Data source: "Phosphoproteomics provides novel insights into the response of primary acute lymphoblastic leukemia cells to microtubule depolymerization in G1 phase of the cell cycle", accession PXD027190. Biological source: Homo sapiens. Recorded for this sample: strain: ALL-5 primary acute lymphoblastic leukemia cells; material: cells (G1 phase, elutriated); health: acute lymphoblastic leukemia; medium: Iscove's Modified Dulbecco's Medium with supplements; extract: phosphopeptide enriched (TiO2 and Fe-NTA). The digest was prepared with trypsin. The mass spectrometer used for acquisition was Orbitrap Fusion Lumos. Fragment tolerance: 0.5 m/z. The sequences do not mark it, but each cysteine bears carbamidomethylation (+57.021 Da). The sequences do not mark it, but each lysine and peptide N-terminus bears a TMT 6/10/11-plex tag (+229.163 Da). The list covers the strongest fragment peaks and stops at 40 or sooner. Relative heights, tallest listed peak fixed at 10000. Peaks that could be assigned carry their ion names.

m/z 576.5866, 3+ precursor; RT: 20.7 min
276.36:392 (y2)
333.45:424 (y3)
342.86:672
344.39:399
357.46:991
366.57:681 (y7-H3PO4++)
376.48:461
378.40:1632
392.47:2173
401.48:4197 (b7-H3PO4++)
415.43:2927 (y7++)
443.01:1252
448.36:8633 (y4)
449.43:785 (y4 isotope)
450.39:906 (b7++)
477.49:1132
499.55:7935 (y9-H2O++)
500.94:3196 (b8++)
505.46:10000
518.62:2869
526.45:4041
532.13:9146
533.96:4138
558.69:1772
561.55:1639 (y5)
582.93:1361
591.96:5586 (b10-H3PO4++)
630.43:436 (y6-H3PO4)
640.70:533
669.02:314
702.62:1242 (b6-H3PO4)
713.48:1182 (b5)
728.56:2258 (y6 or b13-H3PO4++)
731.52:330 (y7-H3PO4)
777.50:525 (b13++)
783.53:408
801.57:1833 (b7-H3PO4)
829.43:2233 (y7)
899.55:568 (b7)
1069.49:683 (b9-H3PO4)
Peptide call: TAS(ph)GSSVTS(ph)LDGTR, 50% / T(ph)ASGSSVTS(ph)LDGTR, 30% / TASGS(ph)SVTS(ph)LDGTR, 10%
These differ only in where the modification sits.
Protein: Protein NDRG1 (NDRG1, Q92597)
Protein positions: 328-341
Species: Homo sapiens
Neutral mass: 1726.738 Da